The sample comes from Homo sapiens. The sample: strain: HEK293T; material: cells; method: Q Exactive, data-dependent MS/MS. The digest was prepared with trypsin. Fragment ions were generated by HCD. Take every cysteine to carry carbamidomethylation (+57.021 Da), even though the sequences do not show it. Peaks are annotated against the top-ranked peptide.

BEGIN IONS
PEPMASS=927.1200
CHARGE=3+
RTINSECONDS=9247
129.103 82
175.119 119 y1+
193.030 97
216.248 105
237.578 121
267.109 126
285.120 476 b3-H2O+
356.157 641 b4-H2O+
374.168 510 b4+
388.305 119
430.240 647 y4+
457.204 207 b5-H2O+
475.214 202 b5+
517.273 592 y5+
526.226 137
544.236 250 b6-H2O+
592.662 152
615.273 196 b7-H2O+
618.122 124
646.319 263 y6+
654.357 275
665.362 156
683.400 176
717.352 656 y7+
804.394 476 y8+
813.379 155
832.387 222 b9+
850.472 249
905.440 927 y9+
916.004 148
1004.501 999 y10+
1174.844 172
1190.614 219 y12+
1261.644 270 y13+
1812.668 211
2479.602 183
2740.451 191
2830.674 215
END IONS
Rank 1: [+43.0058]-GTTATSAQANSTPTSVASVVTSAESPASR 0.90
PTMs: carbamylation on the N-terminus
Molecular formula: C111H187N35O48
Monoisotopic mass: 2778.3268 Da
Organism: Homo sapiens